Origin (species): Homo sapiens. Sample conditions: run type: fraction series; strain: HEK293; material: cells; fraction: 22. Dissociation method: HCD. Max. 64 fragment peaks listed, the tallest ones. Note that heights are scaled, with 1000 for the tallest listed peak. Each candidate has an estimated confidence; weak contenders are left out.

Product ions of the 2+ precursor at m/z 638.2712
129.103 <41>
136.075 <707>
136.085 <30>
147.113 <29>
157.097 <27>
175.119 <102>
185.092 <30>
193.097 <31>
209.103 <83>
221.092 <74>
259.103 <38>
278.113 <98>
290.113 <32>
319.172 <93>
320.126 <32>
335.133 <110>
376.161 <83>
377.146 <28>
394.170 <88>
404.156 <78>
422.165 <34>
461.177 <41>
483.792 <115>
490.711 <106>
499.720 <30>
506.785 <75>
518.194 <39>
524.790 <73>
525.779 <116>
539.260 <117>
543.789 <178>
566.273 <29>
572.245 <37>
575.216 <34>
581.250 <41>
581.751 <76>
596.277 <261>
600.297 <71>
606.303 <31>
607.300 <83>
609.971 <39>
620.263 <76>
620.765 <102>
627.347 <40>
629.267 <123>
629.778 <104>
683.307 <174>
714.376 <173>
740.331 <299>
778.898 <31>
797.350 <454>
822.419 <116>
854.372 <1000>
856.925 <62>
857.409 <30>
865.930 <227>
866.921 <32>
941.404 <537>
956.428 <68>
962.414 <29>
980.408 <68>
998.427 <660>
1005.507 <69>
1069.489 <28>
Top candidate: GGYGSGGGSGGYGSR (near certain, 99%)
Elemental formula: C51H74N18O21 | Explained intensity: 69% | Backbone bonds with an ion: 11 of 14 | From protein: Heterogeneous nuclear ribonucleoprotein A3 (HNRNPA3, P51991) | Residues: 362-376 | Residues the ladder does not order: G11-Y12, G13-S14
Matched peaks: 136.075 = Imm-Y, 175.119 = y1, 193.097 = int GY-CO, 221.092 = int GY, 259.103 = int GSGG, 278.113 = b3, 319.172 = y3, 335.133 = b4, 394.170 = a5, 404.156 = b5-H2O, 422.165 = b5, 461.177 = b6-H2O, 490.711 = y12-H2O^2, 499.720 = y12^2, 518.194 = b7-H2O, 539.260 = y5, 572.245 = y13-H2O^2, 575.216 = b8-H2O, 581.250 = y13^2, 596.277 = y6, 629.267 = p-H2O^2, 683.307 = y7, 740.331 = y8, 797.350 = y9, 854.372 = y10, 941.404 = y11, 980.408 = y12-H2O, 998.427 = y12